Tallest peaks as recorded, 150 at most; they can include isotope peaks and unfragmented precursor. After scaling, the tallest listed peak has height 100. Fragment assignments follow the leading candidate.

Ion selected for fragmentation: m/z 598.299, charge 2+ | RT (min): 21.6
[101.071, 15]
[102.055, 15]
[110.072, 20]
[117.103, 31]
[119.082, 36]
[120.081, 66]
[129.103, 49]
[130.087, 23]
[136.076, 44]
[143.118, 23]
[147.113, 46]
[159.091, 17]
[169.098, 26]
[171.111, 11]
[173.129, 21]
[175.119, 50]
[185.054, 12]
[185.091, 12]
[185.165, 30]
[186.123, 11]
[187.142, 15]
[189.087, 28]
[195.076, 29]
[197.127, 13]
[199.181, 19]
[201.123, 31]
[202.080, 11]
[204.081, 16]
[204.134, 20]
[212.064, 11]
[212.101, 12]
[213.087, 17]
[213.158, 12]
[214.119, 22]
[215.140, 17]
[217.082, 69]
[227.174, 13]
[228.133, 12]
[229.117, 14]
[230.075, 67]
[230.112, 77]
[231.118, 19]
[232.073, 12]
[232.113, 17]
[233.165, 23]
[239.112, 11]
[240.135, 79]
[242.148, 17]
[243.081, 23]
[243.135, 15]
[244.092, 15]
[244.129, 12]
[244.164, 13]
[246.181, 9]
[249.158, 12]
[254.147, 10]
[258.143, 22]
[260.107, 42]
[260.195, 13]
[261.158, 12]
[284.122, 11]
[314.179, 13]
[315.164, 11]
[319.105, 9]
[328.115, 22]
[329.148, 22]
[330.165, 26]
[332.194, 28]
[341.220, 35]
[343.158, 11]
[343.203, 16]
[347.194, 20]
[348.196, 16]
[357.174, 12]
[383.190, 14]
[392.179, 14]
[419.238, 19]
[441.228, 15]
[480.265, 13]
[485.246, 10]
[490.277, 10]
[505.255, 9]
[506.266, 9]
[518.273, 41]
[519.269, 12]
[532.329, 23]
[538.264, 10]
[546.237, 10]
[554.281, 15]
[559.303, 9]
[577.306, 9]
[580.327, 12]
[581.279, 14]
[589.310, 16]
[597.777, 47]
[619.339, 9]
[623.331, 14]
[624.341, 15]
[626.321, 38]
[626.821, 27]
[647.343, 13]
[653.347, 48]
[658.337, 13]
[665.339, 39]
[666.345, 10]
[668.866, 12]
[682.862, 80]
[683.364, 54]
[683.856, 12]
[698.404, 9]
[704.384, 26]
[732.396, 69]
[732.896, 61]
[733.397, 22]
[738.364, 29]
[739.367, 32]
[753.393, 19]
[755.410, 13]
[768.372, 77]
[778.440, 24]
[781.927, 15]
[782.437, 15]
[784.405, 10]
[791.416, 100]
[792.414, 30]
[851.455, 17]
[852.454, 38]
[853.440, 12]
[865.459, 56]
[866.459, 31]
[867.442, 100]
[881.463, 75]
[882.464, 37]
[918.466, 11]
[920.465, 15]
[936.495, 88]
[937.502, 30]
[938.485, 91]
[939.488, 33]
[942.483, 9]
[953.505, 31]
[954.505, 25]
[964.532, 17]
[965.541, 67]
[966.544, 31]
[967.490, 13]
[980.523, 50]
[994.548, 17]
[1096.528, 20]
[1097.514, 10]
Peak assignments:
ion	m/z
immonium Q	101.071
immonium F	120.081
y1-H2O	129.103
y1-NH3	130.087
y1	147.113
immonium W	159.091
y2-H2O	186.123
y2	204.134
a2	232.113
b2	260.107
y3-NH3	315.164
y3	332.194
y4	518.273
y5	665.339
y5 iso1	666.345
y7	865.459
y7 iso1	866.459
y8	936.495
y8 iso1	937.502
y9	1096.528
Match: VC[Carbamidomethyl]ASLFWQGK (almost certain)
PTMs: carbamidomethylation on C2
Elemental formula: C55H82N14O14S
Backbone bonds with an ion: 8 of 9
From protein: Iron-sulfur cluster carrier protein (VC_1037, Q9KT68)
Residues: 361-370
Measured neutral mass: 1194.583 Da

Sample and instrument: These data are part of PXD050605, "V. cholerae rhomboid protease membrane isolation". The sample under study is from Vibrio cholerae O1 biovar El Tor str. N16961. Digestion: trypsin. The mass spectrometer used for acquisition was Orbitrap Fusion Lumos.